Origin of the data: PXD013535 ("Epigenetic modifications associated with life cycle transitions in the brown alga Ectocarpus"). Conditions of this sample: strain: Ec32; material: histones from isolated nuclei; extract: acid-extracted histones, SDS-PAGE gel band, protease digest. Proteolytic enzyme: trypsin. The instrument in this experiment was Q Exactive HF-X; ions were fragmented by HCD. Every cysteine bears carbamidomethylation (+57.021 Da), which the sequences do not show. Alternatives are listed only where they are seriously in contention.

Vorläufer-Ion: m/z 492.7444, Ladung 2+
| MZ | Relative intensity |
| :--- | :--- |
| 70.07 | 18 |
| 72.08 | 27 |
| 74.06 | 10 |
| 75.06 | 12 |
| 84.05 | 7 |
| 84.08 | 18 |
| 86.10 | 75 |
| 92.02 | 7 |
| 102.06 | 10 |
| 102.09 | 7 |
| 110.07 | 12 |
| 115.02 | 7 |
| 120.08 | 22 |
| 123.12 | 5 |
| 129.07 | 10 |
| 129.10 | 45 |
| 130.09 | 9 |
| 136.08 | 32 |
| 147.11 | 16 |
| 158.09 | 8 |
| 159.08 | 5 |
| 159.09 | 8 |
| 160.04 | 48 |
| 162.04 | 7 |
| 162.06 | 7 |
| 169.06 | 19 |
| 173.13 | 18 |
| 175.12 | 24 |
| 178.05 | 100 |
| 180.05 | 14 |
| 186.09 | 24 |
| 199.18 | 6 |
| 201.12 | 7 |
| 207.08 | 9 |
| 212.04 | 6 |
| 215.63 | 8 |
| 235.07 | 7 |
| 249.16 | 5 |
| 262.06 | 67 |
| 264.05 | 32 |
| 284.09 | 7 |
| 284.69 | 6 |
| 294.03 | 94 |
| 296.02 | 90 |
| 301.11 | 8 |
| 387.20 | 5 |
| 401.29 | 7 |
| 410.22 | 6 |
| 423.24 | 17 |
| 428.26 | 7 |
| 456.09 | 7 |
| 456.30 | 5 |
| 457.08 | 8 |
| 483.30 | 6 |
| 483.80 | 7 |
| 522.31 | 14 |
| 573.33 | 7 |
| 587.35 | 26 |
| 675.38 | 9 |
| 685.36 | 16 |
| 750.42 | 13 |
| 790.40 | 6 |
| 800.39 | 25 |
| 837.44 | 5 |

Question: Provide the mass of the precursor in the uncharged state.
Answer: The value is 983.474 Da, the product of (m/z − 1.00728) and 2.

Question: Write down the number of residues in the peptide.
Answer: Its length is 8 residues.

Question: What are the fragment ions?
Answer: 175.12 (y1 +R), 401.29 (y3 +IL), 587.35 (y5 +GE), 750.42 (y6 +Y), 837.44 (y7 +S), 235.07 (b2 +M[+15.9949]S), 158.09 (y1-NH3), 410.22 (y7-H2O^2), 207.08 (a2), 84.05 (immonium E-H2O), 86.10 (immonium L/I), 102.06 (immonium E), 136.08 (immonium Y)

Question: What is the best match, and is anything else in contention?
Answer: M[+15.9949]SYGEILR
Certainty: 0.99